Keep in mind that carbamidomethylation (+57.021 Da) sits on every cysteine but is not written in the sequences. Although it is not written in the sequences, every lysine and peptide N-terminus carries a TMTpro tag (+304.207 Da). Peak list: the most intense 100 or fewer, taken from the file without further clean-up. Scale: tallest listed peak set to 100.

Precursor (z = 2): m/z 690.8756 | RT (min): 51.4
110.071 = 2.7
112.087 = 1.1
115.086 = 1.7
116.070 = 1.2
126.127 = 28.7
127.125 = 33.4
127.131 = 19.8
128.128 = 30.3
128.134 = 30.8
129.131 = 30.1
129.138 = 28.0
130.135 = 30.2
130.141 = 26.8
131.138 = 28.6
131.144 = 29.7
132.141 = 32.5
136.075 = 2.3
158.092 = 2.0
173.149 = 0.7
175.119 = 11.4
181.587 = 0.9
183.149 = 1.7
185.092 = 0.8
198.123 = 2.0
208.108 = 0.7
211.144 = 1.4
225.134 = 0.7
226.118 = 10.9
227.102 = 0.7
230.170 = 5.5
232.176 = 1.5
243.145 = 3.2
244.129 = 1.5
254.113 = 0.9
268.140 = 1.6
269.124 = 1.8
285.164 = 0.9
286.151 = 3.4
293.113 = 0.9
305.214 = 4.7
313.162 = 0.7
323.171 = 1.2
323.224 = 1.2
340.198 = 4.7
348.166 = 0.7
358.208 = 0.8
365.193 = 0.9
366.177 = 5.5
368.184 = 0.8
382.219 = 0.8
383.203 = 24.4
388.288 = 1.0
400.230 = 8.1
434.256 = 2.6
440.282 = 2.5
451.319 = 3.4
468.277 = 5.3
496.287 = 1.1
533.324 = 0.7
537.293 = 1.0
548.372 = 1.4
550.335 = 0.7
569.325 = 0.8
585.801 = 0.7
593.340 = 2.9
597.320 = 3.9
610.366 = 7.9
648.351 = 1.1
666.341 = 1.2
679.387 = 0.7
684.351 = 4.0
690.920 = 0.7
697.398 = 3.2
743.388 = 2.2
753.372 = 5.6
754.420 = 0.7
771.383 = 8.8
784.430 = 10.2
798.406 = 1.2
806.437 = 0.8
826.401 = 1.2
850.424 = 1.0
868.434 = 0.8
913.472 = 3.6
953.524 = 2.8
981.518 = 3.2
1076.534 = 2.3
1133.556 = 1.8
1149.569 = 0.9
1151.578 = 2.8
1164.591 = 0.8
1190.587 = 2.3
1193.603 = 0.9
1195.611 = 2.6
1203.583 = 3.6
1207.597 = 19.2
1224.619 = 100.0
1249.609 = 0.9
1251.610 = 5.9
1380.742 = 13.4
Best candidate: YESSPLPQR
ID confidence: 99%
Molecular formula: C55[13C]7H98N14[15N]2O19; Theoretical neutral mass: 1379.7370 Da; Backbone bonds with an ion: 7 of 8; Protein match: Transmembrane protein 126A (Tmem126a, Q9D8Y1); Precursor neutral mass: 1379.737 Da
Fragment assignments:
m/z 175.12: y1
m/z 400.23: y3
m/z 610.37: y5
m/z 697.40: y6
m/z 784.43: y7
m/z 913.47: y8
m/z 468.28: b1
m/z 597.32: b2
m/z 684.35: b3
m/z 771.38: b4
m/z 868.43: b5
m/z 981.52: b6
m/z 158.09: y1-NH3
m/z 286.15: y2-NH3
m/z 382.22: y3-H2O
m/z 383.20: y3-NH3
m/z 496.29: y4-NH3
m/z 593.34: y5-NH3
m/z 679.39: y6-H2O
m/z 340.20: y6-H2O++
m/z 666.34: b3-H2O
m/z 753.37: b4-H2O
m/z 850.42: b5-H2O
m/z 440.28: a1
m/z 569.33: a2
m/z 743.39: a4
m/z 953.52: a6
m/z 1380.74: precursor
m/z 112.09: Imm-R-NH3
m/z 136.08: Imm-Y
m/z 305.21: whole tag
m/z 126.13: tag reporter
m/z 127.13: tag reporter
m/z 127.13: tag reporter
m/z 128.13: tag reporter
m/z 128.13: tag reporter
m/z 129.13: tag reporter
m/z 129.14: tag reporter
m/z 130.14: tag reporter
m/z 130.14: tag reporter
m/z 131.14: tag reporter
m/z 131.14: tag reporter
m/z 132.14: tag reporter

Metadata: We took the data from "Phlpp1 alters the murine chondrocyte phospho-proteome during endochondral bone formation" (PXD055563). Organism(s): Mus musculus. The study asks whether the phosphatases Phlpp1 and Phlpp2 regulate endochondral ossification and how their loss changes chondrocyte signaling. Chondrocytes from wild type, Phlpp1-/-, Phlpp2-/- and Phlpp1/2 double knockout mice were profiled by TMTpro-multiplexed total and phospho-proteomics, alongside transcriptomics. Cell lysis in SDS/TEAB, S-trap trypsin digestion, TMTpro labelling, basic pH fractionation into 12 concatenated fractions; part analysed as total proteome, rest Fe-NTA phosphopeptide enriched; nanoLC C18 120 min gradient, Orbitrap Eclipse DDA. Sample details: material: chondrocytes; extract: total protein (unenriched); fraction: 09. Proteins were digested with trypsin.